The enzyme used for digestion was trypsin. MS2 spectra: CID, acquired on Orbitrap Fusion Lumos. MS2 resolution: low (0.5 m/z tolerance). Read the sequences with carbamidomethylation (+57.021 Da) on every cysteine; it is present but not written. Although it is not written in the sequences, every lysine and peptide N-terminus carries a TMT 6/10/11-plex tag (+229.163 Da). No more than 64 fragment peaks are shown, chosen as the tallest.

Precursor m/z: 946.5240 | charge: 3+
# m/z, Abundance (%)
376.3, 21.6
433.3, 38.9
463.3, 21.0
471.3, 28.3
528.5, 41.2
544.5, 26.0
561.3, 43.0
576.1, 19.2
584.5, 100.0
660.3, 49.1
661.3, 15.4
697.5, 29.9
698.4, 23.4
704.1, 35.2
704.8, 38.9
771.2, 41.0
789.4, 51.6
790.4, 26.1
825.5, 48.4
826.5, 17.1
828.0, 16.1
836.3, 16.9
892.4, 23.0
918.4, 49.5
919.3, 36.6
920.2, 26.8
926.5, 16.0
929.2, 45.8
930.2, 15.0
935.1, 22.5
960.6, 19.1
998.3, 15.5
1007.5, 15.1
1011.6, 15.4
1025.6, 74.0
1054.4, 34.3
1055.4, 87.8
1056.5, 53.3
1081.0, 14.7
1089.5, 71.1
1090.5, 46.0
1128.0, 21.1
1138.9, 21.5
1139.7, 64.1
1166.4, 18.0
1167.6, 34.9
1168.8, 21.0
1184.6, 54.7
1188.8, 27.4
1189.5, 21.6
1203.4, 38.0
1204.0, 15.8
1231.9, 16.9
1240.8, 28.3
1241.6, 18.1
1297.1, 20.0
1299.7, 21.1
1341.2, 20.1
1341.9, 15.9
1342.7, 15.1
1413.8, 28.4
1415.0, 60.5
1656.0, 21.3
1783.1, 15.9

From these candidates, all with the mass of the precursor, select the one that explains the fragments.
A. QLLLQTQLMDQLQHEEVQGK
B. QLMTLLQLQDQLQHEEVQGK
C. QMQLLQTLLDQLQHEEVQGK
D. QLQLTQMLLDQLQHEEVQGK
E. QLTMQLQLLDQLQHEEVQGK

A; QLLLQTQLMDQLQHEEVQGK. Compare the matched b and y ions: 28 for A, 21 for B, 20 for C, 20 for D and 20 for E.

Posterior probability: 0.99
Identified fragments: y1 376.3, y2 433.3, b2 471.3, y7 2+ 528.5, y3 561.3, b3 or b8 2+ 584.5, y4 660.3, y4 iso1 661.3, b4 697.5, b11 2+ 771.2, y5 789.4, y5 iso1 790.4, b5 825.5, b5 iso1 826.5, b12 2+ 828.0, y12 2+ 836.3, y13 2+ or b13 2+ 892.4, y6 918.4, y6 iso1 919.3, b6 926.5, b14 2+ 960.6, b7 1054.4, y7 1055.4, y7 iso1 1056.5, b16-NH3 2+ or b16-H2O 2+ 1081.0, b16 2+ 1089.5, y17 2+ 1128.0, b17 2+ 1138.9, b8 1167.6, b8 iso1 1168.8, y18 2+ 1184.6, b18 2+ 1203.4, b19 2+ or y19-H2O 2+ 1231.9, y19 2+ 1240.8, b10 1413.8, b13 1783.1